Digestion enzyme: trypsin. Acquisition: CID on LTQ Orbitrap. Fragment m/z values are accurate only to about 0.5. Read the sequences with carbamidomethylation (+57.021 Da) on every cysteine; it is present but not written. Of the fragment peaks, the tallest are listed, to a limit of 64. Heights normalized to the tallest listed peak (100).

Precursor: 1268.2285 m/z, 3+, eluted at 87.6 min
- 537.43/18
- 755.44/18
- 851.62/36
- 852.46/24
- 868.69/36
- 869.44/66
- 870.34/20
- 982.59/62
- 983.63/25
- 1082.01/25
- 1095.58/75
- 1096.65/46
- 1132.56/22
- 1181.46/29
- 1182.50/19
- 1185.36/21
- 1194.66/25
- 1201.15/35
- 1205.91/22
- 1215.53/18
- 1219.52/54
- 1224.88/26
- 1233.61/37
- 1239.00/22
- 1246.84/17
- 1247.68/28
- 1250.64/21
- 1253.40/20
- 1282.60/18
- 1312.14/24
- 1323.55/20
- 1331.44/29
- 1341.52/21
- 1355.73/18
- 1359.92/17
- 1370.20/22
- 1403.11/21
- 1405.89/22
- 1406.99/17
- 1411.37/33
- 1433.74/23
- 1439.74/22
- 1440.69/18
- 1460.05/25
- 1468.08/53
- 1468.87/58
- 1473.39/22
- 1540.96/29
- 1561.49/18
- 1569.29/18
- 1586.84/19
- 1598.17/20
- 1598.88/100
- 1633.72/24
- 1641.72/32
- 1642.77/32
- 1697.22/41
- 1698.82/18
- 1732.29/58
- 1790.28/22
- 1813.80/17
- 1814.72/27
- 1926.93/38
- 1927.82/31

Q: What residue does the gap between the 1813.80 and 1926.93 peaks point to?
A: Peak-to-peak difference 113.13; matches leucine or isoleucine (L/I), residue mass 113.08.

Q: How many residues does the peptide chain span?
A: A total of 34 residues.

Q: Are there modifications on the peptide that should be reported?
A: Yes, the peptide is modified: oxidation on M32.

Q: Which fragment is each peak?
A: y4 at 537.43, y6 at 755.44, y7 at 869.44, y8 at 982.59, y9 at 1095.58, y10 at 1194.66, y11 at 1341.52, y28(2+) at 1561.49, b8 at 868.69, b11 at 1181.46, b14 at 1540.96, b15 at 1641.72, b16 at 1698.82, b17 at 1813.80, b18 at 1926.93, b26(2+) at 1411.37, b29(2+) at 1598.17, b30(2+) at 1633.72, a12 at 1282.60, b13 or y12-17 at 1439.74, y26(2+) or b27(2+) at 1468.08, y7 isotope at 870.34, y8 isotope at 983.63, y9 isotope at 1096.65, b11 isotope at 1182.50, b15 isotope at 1642.77, b18 isotope at 1927.82

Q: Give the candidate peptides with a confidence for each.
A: NILPDEGEPTDEETTGDISDSMDFVLLNFAEM[+15.9949]NK
Confidence in the match: very high, 99%
Lower-ranked matches: n/a

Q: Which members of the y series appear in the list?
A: y4, y6, y7, y8, y9, y10, y11 and y28.